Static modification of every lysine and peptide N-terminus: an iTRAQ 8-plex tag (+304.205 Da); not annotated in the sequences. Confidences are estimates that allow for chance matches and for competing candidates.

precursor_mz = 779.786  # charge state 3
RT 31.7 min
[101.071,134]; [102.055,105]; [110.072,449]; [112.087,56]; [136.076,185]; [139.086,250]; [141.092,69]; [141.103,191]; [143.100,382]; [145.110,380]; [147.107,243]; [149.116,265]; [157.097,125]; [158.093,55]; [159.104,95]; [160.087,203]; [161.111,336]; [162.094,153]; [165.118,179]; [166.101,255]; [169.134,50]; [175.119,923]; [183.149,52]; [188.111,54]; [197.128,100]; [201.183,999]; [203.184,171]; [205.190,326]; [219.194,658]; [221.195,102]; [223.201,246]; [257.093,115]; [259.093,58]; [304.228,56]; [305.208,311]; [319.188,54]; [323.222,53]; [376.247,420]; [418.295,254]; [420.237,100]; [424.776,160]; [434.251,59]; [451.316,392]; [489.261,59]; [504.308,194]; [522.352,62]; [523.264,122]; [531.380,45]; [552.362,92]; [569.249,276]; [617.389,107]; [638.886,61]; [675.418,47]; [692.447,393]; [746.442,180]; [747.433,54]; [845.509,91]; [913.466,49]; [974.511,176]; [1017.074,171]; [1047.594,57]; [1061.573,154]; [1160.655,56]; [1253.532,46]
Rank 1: AQLEVTDVLTDRPPPIIR (99%)
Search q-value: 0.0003
Neutral mass: 2336.336 Da
Peak labels: 101.071: imm(Q); 102.055: imm(E); 112.087: imm(R-NH3); 158.093: y1-NH3; 175.119: y1; 376.247: b1; 424.776: y7^2+; 504.308: b2; 617.389: b3; 638.886: y11^2+; 675.418: y6-NH3; 692.447: y6; 746.442: b4; 845.509: b5; 1017.074: b16-NH3^2+; 1047.594: y9-NH3; 1061.573: b7; 1160.655: b8

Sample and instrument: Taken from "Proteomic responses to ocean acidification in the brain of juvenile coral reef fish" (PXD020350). In terms of species, the sample is from Acanthochromis polyacanthus. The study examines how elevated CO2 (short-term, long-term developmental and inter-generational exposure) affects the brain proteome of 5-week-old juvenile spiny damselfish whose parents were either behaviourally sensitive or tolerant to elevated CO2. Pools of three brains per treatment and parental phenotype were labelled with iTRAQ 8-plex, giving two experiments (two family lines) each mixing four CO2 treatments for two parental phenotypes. Conditions of this sample: material: whole brain; time: juvenile, 5 weeks old; extract: protein, tryptic peptides, SCX fractionated; mixed channels: control and elevated CO2 (short-term, long-term, inter-generational) for sensitive and tolerant parental phenotypes. The proteins underwent trypsin digestion. These spectra were measured on Q Exactive HF.